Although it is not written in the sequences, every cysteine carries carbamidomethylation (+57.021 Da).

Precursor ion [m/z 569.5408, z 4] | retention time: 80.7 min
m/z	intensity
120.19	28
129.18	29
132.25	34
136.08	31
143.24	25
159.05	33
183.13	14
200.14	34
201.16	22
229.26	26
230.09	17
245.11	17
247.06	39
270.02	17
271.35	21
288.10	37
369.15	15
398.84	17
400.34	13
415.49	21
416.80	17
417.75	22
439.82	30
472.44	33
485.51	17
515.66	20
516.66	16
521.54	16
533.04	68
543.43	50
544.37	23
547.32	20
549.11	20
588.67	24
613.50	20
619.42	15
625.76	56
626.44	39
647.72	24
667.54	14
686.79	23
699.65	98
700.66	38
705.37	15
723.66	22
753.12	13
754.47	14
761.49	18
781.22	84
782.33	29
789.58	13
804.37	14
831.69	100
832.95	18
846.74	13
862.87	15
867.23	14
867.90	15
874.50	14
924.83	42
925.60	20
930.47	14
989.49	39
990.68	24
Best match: AGAVEDATYFWWHIRPSIR (0.99)
Modifications: none; Chemical formula: C107H151N29O27
Ions assigned: imm. F = 120.19; b2 = 129.18; imm. Y = 136.08; imm. W = 159.05; b3 = 200.14; y2-17 or a4 = 271.35; y2 = 288.10; a5 = 400.34; b9^2+ or y7^2+ = 439.82; y4 = 472.44; y8^2+ = 533.04; b6 = 543.43; b6 13C = 544.37; y9^2+ = 625.76; y10^2+ or b12^2+ = 699.65; y11^2+ = 781.22; y12^2+ = 831.69; y13^2+ = 867.23; y14^2+ = 924.83; y15^2+ = 989.49

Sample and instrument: Origin (species): Methylorubrum extorquens PA1. Protein digestion was performed with trypsin. The instrument was Orbitrap Fusion, and the fragmentation method was HCD. MS2 resolution: low (0.5 m/z tolerance).